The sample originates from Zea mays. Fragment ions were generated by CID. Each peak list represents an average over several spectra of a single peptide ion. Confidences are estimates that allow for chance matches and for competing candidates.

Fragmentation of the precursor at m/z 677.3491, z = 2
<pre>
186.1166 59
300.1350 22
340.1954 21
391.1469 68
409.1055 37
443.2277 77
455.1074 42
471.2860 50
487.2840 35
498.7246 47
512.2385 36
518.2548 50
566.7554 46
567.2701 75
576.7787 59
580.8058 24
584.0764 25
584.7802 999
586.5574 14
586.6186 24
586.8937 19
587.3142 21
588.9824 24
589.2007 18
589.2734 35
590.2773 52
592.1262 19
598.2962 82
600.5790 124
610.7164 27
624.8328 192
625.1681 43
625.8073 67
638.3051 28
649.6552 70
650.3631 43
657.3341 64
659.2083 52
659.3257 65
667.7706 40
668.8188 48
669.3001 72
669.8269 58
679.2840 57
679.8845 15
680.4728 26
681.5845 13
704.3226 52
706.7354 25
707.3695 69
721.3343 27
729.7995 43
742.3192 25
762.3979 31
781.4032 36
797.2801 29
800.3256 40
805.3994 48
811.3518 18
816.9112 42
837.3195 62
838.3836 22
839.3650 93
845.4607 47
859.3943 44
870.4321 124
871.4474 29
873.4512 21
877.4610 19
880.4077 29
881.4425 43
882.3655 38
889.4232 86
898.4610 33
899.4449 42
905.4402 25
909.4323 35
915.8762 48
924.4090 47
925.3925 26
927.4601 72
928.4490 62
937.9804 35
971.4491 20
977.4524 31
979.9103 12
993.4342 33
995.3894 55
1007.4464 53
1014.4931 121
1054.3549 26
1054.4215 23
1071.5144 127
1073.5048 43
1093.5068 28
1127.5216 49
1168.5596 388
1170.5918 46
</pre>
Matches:
1) GKPGSGYGYGVGVR | 99%
Theoretical neutral mass: 1352.6837 Da
Share of listed intensity explained: 42%
Order not fixed by the main ion series: G1-K2, G12-V13
What each peak is:
186.1166,b2
340.1954,b4
487.2840,y5
498.7246,y10-H2O^2
512.2385,b11^2
584.7802,y12^2
590.2773,b13^2
650.3631,y6
668.8188,precursor-NH3^2
704.3226,b8
707.3695,y7
870.4321,y8
871.4474,y8 M+1
924.4090,b10
927.4601,y9
928.4490,y9 M+1
1014.4931,y10
1071.5144,y11
1168.5596,y12